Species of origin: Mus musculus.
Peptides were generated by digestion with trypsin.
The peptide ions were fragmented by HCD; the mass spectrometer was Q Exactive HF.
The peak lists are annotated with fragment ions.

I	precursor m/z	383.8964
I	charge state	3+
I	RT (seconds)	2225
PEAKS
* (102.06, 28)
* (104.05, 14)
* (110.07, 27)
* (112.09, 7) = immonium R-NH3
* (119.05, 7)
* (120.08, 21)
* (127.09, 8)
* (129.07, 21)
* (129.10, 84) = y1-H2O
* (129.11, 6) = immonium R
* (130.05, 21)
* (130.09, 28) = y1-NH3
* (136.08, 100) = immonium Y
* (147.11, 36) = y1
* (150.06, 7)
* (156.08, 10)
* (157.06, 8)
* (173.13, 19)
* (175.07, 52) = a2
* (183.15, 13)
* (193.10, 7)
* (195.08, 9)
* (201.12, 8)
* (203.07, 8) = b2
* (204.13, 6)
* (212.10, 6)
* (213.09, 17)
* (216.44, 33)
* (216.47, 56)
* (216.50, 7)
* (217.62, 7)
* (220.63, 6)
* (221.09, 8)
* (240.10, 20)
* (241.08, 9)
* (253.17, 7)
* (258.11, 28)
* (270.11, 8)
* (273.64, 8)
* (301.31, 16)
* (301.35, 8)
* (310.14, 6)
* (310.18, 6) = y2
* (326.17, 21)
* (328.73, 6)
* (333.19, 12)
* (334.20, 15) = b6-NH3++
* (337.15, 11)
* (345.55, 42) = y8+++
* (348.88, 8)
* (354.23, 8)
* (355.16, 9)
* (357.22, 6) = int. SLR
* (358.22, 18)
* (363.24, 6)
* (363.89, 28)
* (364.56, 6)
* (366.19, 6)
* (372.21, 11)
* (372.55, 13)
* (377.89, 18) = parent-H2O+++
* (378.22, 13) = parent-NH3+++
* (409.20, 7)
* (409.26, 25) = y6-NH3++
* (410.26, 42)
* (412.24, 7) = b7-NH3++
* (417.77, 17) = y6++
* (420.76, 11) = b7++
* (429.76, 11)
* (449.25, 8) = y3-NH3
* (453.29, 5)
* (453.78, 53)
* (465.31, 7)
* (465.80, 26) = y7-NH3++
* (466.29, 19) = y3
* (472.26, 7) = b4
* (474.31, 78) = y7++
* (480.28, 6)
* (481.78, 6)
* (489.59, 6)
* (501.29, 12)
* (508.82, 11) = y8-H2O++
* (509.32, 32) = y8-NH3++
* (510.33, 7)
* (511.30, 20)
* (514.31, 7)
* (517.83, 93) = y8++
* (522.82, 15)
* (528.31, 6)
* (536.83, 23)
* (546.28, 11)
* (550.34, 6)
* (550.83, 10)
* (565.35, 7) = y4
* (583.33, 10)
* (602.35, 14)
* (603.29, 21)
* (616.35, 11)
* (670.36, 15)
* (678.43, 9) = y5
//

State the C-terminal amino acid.
Lysine [K].

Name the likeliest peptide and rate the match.
DSLRLVRYK, very strong, 99%